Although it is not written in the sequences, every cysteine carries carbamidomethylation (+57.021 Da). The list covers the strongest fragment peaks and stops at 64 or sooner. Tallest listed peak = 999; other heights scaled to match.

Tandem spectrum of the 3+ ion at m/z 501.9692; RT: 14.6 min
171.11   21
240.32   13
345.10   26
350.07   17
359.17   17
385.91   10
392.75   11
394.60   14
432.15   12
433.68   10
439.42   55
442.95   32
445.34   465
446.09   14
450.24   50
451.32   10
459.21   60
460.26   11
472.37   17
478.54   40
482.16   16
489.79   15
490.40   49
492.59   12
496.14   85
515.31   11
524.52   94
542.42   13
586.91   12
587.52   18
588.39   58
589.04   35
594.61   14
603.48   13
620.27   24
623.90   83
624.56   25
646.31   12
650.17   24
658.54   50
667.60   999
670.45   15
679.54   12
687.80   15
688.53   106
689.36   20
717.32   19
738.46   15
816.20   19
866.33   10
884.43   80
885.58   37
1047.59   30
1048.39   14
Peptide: AVSAKYPVTKAQLK (high, 99%)
Modifications: none | Calculated monoisotopic mass: 1502.8821 Da | Precursor error: +2.5 ppm | Explained intensity: 77% | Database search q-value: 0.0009 | Precursor neutral mass: 1502.886 Da | Order not fixed by the main ion series: P7-V8, T9-K14
Annotation: 171.11: b2, 442.95: y8 2+, 445.34: y12 3+, 450.24: b9-H2O 2+, 478.54: y13 3+, 496.14: parent-H2O 3+, 524.52: y9 2+, 588.39: y10 2+, 620.27: b6, 623.90: y11 2+, 658.54: y12-H2O 2+, 667.60: y12 2+, 688.53: y6, 689.36: y6 isotope, 884.43: y8, 885.58: y8 isotope, 1047.59: y9, 1048.39: y9 isotope

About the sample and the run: The sample analysed here came from Lactiplantibacillus plantarum WCFS1. Recorded for this sample: strain: WCFS1; material: culture supernatant proteins; medium: chemically defined medium; extract: TCA precipitation, SDS-PAGE gel slices; genotype: lgt deletion mutant; fraction: gel slice 5. Enzymatic digestion was performed using trypsin. Instrument = LTQ Orbitrap; fragmentation = CID. Fragment tolerance: 0.5 m/z.